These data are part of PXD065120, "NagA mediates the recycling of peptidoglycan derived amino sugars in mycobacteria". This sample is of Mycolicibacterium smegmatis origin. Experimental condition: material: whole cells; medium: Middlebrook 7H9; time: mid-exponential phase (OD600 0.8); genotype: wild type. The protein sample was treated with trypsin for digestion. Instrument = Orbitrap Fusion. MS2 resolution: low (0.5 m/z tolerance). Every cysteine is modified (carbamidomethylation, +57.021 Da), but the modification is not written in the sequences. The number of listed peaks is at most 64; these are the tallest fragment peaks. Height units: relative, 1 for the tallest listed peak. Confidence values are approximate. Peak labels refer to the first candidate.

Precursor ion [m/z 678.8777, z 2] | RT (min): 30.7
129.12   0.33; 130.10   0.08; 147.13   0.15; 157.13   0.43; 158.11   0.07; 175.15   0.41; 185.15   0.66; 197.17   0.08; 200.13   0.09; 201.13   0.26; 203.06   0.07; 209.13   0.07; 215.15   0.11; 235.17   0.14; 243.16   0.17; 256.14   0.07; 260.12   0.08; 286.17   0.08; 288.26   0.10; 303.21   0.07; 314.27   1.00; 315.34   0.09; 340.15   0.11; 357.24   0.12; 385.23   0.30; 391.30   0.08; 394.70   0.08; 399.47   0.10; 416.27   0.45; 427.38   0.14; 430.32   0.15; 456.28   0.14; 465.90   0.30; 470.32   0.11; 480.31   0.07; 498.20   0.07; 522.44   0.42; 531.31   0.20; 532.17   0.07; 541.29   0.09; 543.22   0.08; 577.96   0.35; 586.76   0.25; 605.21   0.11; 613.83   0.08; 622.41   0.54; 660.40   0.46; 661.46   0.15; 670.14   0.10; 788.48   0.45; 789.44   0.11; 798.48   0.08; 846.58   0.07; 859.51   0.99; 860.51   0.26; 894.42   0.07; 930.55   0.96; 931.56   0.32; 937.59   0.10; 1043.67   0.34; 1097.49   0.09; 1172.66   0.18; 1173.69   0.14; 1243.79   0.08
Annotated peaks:
175.15: y1
303.21: y2
416.27: y3
531.31: y4
660.40: y5
788.48: y6
394.70: y6^2+
859.51: y7
430.32: y7^2+
930.55: y8
465.90: y8^2+
1043.67: y9
522.44: y9^2+
1172.66: y10
586.76: y10^2+
1243.79: y11
622.41: y11^2+
185.15: b2
314.27: b3
427.38: b4
498.20: b5
480.31: b5-H2O
470.32: a5
798.48: a8
157.13: a2 or y1-H2O
286.17: a3 or y2-NH3
670.14: p-H2O^2+
532.17: y4 iso1
661.46: y5 iso1
789.44: y6 iso1
860.51: y7 iso1
931.56: y8 iso1
1173.69: y10 iso1
Peptide: IAELAAKEDLQR
Conf.: almost certain
Mods: none
Formula: C58H101N17O20
Error: -0.0 ppm
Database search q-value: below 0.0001
Protein match: Poly(A) polymerase PcnA (pcnB, I7GBZ5)
Organism: Mycolicibacterium smegmatis